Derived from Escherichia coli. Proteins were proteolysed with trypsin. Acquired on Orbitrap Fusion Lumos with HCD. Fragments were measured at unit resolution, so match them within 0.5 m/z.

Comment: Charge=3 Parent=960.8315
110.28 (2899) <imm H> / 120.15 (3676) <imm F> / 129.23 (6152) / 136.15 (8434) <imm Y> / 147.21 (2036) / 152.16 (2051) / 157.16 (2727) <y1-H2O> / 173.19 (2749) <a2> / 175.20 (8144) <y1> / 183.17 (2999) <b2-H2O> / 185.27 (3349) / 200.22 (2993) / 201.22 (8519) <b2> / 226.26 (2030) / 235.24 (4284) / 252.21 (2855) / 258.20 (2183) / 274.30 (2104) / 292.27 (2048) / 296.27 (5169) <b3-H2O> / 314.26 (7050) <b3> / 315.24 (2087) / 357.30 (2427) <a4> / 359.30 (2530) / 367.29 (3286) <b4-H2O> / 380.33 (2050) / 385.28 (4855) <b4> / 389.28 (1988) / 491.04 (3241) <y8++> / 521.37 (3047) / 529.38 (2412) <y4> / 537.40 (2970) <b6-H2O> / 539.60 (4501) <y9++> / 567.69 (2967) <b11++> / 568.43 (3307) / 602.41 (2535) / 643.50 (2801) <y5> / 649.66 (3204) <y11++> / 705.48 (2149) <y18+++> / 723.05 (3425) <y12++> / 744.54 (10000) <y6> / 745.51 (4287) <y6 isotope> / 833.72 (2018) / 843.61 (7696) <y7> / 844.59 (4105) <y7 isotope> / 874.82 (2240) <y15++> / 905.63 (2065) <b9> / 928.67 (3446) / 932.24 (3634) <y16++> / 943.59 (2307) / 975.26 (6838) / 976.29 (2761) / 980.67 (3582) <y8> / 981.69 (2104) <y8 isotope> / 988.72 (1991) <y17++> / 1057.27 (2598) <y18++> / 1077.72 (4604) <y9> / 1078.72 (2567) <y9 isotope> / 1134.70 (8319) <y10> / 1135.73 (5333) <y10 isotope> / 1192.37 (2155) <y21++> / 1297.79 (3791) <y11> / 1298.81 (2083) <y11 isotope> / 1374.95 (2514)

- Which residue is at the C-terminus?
  That is arginine (R).

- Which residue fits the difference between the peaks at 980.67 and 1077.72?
  The match is proline (P): gap 97.05, residue mass 97.05.

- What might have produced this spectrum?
  EALALGVNHIDTSDFYGPHVTNQIIR, firm

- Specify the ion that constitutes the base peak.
  At m/z 744.54: y6, corresponding to the last 6 residues (TNQIIR), charge 1+.

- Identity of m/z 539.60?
  The identity of the m/z 539.60 peak is y9++: the last 9 residues (PHVTNQIIR), charge 2+.

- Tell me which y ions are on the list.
  y1, y4, y5, y6, y7, y8, y9, y10, y11, y12, y15, y16, y17, y18 and y21.

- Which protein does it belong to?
  Pyridoxine 4-dehydrogenase (pdxI, P25906), residues 44 to 69.